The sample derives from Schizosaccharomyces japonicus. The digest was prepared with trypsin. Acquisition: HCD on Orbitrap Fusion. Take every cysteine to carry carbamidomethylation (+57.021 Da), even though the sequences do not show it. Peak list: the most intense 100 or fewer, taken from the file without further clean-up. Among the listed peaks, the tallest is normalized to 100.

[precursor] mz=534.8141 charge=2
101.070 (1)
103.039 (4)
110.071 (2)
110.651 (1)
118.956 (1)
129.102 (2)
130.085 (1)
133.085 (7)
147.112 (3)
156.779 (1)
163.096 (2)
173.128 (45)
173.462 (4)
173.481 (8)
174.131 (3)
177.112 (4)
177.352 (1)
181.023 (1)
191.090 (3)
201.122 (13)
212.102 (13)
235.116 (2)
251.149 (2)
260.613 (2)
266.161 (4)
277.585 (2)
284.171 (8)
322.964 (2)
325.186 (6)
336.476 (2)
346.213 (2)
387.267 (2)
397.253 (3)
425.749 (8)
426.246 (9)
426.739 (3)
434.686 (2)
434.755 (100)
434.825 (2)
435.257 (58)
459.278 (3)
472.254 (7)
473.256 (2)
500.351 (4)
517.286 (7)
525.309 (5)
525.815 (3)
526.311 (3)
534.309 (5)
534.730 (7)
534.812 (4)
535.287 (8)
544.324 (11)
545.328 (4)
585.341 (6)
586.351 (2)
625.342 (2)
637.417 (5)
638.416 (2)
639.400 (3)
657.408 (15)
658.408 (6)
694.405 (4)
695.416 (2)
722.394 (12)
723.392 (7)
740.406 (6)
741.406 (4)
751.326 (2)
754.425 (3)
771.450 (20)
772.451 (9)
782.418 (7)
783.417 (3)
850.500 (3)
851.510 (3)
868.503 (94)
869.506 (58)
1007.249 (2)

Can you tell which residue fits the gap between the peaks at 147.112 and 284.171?
That is a gap of 137.059, so it matches histidine (H) (residue mass 137.059).

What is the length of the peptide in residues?
It contains 9 residues.

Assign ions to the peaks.
147.112 → y1 +K
284.171 → y2 +H
397.253 → y3 +I
544.324 → y4 +F
657.408 → y5 +I
771.450 → y6 +N
868.503 → y7 +P
434.755 → y7^2+
201.122 → b2 +TV
129.102 → y1-H2O
130.085 → y1-NH3
266.161 → y2-H2O
526.311 → y4-H2O
754.425 → y6-NH3
426.246 → y7-NH3^2+
173.128 → a2
534.812 → precursor^2+
212.102 → internal PN
251.149 → internal IH
325.186 → internal PNI
472.254 → internal PNIF
585.341 → internal PNIFI
722.394 → internal PNIFIH
110.071 → imm(H)
174.131 → a2 M+1
435.257 → y7^2+ M+1
473.256 → internal PNIF M+1
545.328 → y4 M+1
658.408 → y5 M+1
723.392 → internal PNIFIH M+1
772.451 → y6 M+1
869.506 → y7 M+1

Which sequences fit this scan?
TVPNIFIHK 0.99

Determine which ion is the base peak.
The peak at m/z 434.755 is the ion y7^2+, which here means the last 7 residues (PNIFIHK), charge 2+.

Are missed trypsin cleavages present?
None present.